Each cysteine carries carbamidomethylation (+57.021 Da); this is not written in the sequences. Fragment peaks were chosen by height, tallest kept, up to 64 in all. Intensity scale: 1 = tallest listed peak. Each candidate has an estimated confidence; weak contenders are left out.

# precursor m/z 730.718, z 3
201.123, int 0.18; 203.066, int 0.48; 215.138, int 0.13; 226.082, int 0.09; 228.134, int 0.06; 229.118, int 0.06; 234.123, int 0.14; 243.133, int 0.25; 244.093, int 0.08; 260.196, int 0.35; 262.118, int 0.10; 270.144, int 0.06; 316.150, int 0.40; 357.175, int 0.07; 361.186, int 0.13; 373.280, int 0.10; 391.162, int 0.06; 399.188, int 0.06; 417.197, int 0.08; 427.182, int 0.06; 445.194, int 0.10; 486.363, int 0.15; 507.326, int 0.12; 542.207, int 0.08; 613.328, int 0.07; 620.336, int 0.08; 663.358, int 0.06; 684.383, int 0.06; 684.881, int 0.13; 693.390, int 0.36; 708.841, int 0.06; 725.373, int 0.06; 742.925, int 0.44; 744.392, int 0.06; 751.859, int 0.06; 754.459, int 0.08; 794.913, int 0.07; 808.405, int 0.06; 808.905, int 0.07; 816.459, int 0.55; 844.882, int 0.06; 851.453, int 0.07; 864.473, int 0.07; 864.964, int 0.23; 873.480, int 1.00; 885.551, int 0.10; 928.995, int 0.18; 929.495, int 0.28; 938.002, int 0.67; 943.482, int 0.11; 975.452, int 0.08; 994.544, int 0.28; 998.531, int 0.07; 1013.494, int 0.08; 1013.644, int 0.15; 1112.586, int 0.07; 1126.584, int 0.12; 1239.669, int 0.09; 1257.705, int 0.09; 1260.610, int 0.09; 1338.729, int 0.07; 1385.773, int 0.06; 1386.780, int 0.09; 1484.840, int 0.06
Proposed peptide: SDLENFVQEDKRQDLILK
Assignment confidence: confident, 99%
Modifications: none | Formula: C95H156N26O33 | Calculated monoisotopic mass: 2189.1328 Da | Intensity explained: 82% | Protein: Genetic interactor of prohibitins 3, mitochondrial (CTHT_0008650, G0S041) | Location: 459-476 | Measured neutral mass: 2189.132 Da
Peak annotations:
201.12	internal-DL-CO
203.07	b2+
215.14	internal-LE-CO
226.08	internal-EN-H2O
228.13	internal-VQ
229.12	internal-DL
234.12	internal-NF-CO
243.13	internal-LE
244.09	internal-EN
260.20	y2+
262.12	internal-NF
316.15	b3+
357.18	internal-LEN
361.19	internal-NFV
373.28	y3+
391.16	internal-ENF
417.20	a4+
427.18	b4-H2O+
445.19	b4+
486.36	y4+
507.33	y8++
542.21	b5-NH3+
684.38	y11-H2O++
684.88	y11-NH3++
693.39	y11++
742.93	y12++
816.46	y13++
864.47	y14-H2O++
864.96	y14-NH3++
873.48	y14++
885.55	y7+
929.00	y15-H2O++
929.50	y15-NH3++
938.00	y15++
994.54	y16++
1013.64	y8+
1257.71	y10+
1385.77	y11+
1386.78	y11+ 13C
1484.84	y12+

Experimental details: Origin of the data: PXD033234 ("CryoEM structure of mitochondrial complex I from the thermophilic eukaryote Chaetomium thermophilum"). The sample was prepared from Thermochaetoides thermophila. Sample details: material: purified mitochondrial complex I. Digest: trypsin. Which instrument and fragmentation? Orbitrap Fusion Lumos and HCD.